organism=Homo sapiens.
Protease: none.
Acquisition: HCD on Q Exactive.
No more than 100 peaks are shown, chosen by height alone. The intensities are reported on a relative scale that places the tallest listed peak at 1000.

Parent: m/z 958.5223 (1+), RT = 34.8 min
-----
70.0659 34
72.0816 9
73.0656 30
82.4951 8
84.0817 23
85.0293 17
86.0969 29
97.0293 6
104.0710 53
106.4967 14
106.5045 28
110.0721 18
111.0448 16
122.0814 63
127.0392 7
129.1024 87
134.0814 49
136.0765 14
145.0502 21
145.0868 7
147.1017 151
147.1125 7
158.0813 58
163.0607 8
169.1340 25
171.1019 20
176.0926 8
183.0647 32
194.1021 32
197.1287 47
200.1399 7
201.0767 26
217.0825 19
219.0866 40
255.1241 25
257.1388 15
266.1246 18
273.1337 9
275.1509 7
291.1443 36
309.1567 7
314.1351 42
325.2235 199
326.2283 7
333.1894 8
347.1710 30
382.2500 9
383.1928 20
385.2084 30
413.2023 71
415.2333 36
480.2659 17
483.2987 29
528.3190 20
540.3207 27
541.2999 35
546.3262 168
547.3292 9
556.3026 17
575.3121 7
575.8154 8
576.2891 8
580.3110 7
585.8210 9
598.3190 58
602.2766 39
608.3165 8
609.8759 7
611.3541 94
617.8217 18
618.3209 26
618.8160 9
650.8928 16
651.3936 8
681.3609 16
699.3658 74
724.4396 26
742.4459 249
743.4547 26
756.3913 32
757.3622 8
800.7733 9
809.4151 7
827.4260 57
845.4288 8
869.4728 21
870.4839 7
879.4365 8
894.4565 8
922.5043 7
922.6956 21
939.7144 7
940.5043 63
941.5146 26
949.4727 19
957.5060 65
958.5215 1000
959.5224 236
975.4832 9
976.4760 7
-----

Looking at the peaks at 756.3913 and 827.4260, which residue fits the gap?
The residue matching the gap of 71.0347 is alanine (A), residue mass 71.0371.

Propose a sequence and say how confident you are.
- SEPVKGTGAL [99%]

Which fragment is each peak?
546.3262 y(6) | 742.4459 y(8) | 217.0825 b(2) | 314.1351 b(3) | 413.2023 b(4) | 541.2999 b(5) | 598.3190 b(6) | 699.3658 b(7) | 756.3913 b(8) | 827.4260 b(9) | 528.3190 y(6)-H2O | 724.4396 y(8)-H2O | 580.3110 b(6)-H2O | 681.3609 b(7)-H2O | 809.4151 b(9)-H2O | 385.2084 a(4) | 940.5043 precursor-H2O | 958.5215 precursor | 325.2235 PVK internal | 70.0659 imm P | 72.0816 imm V | 84.0817 imm K-NH3 | 86.0969 imm L/I | 326.2283 PVK internal isotope | 547.3292 y(6) isotope | 743.4547 y(8) isotope | 941.5146 precursor-H2O isotope | 959.5224 precursor isotope